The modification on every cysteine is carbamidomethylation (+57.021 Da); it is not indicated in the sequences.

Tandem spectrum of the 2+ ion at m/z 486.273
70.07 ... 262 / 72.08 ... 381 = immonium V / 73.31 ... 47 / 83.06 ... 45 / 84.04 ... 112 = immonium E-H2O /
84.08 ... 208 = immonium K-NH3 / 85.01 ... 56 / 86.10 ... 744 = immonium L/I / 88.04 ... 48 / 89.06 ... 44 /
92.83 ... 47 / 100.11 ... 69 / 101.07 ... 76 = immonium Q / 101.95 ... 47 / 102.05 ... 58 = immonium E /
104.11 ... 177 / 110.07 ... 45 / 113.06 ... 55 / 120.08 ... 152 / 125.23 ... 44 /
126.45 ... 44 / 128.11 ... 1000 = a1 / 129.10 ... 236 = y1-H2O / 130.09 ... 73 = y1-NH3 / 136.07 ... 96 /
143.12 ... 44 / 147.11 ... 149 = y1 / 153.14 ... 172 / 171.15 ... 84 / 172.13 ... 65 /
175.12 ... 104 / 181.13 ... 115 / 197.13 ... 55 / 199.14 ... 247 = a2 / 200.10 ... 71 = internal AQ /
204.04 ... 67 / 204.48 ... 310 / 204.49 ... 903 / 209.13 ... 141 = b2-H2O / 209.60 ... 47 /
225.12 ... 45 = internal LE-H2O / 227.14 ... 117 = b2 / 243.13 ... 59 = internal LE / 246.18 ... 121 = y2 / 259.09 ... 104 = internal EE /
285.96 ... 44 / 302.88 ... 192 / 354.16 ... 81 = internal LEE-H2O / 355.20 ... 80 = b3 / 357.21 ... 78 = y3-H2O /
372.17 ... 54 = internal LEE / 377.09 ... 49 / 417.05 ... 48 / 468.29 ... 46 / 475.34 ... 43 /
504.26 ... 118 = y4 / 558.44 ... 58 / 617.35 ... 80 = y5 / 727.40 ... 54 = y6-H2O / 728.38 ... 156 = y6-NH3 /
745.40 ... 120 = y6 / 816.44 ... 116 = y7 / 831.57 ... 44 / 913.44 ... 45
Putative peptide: (+42.01)-IAQLEEVK (confidence 85%)
Modified residues: acetylation on the N-terminus
Formula: C43H74N10O15
Monoisotopic mass: 970.5335 Da
Matched intensity: 56%
Bond coverage: 6 of 7
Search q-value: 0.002
Protein: ATP synthase peripheral stalk subunit b, mitochondrial (Atp5pb, Q9CQQ7)
Location: 132-139
Observed mass: 970.531 Da

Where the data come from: Species sampled: Mus musculus. Recorded for this sample: genotype: wild type; treatment: anti-DBT antibody pull-down. The digesting enzyme was trypsin. These are HCD spectra acquired on Q Exactive.